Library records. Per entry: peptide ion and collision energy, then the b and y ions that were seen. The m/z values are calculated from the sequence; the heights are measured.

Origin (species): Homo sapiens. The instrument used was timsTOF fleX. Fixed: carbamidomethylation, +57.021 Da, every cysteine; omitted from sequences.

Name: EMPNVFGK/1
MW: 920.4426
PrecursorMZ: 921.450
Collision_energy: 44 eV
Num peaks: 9
351.20 52 y3
450.27 26 y4
472.19 56 b4
564.31 58 y5
571.25 54 b5
661.37 55 y6
718.32 31 b6
775.34 43 b7
792.41 100 y7

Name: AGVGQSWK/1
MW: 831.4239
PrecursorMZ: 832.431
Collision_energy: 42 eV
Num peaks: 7
333.19 83 y2
420.22 89 y3
500.25 61 b6
605.30 80 y5
686.33 37 b7
704.37 100 y6
761.39 88 y7

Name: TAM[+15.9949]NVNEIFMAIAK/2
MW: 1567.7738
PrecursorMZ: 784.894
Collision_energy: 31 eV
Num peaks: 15
320.13 18 b3
402.27 58 y4
434.17 29 b4
533.24 47 b5
533.31 31 y5
680.38 28 y6
776.32 40 b7
793.46 9 y7
889.41 44 b8
922.51 31 y8
1036.55 100 y9
1135.62 62 y10
1167.52 43 b10
1249.66 8 y11
1351.64 41 b12

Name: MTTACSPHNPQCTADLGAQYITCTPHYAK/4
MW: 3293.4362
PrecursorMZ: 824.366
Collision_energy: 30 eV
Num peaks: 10
381.21 59 y3
405.18 100 b4
489.23 28 y8(2+)
565.21 69 b5
615.32 73 y5
716.37 49 y6
869.42 7 y15(2+)
876.40 8 y7
977.45 17 y8
1021.43 66 b19(2+)

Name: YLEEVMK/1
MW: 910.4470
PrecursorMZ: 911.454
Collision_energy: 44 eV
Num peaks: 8
277.15 69 b2
278.15 100 y2
377.22 100 y3
506.26 52 y4
535.24 76 b4
634.31 46 b5
635.31 68 y5
765.35 63 b6

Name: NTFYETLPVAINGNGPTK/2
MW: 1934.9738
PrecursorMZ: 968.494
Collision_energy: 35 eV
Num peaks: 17
363.17 36 b3
526.23 30 b4
573.30 13 y6
655.27 43 b5
687.34 31 y7
756.32 60 b6
800.43 100 y8
869.40 63 b7
871.46 35 y9
966.46 42 b8
1065.53 33 b9
1067.58 100 y11
1136.56 23 b10
1180.67 43 y12
1249.65 42 b11
1281.72 46 y13
1573.82 40 y15

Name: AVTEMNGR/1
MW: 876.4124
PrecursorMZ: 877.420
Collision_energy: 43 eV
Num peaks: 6
232.14 100 y2
272.16 68 b3
477.22 64 y4
532.24 61 b5
606.27 73 y5
806.38 41 y7

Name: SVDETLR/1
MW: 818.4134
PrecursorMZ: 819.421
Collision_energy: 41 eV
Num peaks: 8
288.20 36 y2
302.13 23 b3
389.25 25 y3
431.18 29 b4
518.29 100 y4
532.22 45 b5
633.32 14 y5
645.31 21 b6

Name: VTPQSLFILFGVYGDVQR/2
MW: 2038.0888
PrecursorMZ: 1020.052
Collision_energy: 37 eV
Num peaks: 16
303.18 16 y2
513.27 44 b5
574.29 100 y5
626.35 26 b6
737.36 59 y6
773.42 38 b7
836.43 18 y7
886.50 6 b8
893.45 52 y8
999.59 38 b9
1040.52 22 y9
1146.66 36 b10
1153.60 42 y10
1203.68 31 b11
1266.68 32 y11
1302.75 31 b12

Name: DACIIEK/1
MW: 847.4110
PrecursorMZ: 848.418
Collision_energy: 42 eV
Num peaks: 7
347.10 79 b3
389.24 48 y3
460.19 100 b4
502.32 76 y4
662.35 71 y5
702.31 72 b6
733.39 79 y6

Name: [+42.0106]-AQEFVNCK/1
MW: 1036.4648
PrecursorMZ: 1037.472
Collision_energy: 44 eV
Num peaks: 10
242.11 56 b2
307.14 24 y2
371.16 98 b3
421.19 60 y3
518.22 90 b4
520.25 47 y4
617.29 57 b5
667.32 50 y5
796.37 79 y6
891.37 100 b7

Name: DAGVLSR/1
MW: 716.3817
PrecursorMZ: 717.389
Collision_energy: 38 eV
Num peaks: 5
244.09 73 b3
343.16 77 b4
375.24 63 y3
474.30 82 y4
543.28 100 b6